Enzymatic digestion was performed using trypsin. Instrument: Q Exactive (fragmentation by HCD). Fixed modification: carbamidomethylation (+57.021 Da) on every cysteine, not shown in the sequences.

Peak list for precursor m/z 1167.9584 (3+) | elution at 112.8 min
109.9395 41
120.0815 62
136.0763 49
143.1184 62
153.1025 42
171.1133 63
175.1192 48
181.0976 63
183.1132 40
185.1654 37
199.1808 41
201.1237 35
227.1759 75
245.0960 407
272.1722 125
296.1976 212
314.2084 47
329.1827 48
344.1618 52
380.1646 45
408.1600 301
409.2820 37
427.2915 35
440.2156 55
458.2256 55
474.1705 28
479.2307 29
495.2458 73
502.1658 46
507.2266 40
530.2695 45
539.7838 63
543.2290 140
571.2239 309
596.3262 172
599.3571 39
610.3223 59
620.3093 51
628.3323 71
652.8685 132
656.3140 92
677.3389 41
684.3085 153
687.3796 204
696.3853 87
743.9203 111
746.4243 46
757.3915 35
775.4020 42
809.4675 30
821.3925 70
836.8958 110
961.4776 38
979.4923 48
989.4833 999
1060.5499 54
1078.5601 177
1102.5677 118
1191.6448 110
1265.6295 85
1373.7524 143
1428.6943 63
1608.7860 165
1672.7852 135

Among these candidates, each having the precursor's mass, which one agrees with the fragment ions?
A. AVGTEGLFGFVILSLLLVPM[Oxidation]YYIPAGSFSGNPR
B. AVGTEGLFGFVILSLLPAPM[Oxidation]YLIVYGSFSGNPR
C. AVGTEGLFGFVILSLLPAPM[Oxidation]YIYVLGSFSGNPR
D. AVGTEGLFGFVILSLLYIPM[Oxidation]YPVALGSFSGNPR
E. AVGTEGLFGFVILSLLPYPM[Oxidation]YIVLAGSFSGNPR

Result: A, AVGTEGLFGFVILSLLLVPM[Oxidation]YYIPAGSFSGNPR. How many b and y ions match? 20 for A, 13 for B, 13 for C, 14 for D and 13 for E.

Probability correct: 99%
Annotated peaks: imm(F) at 120.08 | imm(Y) at 136.08 | a2 at 143.12 | b2-H2O at 153.10 | b2 at 171.11 | y1 at 175.12 | internal LS-H2O at 183.11 | internal IL-CO at 199.18 | internal LS at 201.12 | internal IL at 227.18 | internal PM[Oxidation] at 245.10 | y2 at 272.17 | internal ILS-H2O at 296.20 | internal ILS at 314.21 | b4 at 329.18 | internal PM[Oxidation]Y at 408.16 | internal ILSL at 427.29 | b5-H2O at 440.22 | b5 at 458.23 | internal M[Oxidation]YY at 474.17 | y10(2+) at 495.25 | internal VPM[Oxidation]Y at 507.23 | y5 at 530.27 | internal PM[Oxidation]YY at 571.22 | b7-H2O at 610.32 | b7 at 628.33 | y6 at 677.34 | internal PM[Oxidation]YYI at 684.31 | b8-H2O at 757.39 | b8 at 775.40 | y8 at 821.39 | y15(2+) at 836.90 | b10-H2O at 961.48 | b10 at 979.49 | y10 at 989.48 | b11-H2O at 1060.55 | b11 at 1078.56 | y11 at 1102.57 | b12 at 1191.64 | y12 at 1265.63 | b14-H2O at 1373.75 | y13 at 1428.69 | y15-CH4SO at 1608.79 | y15 at 1672.79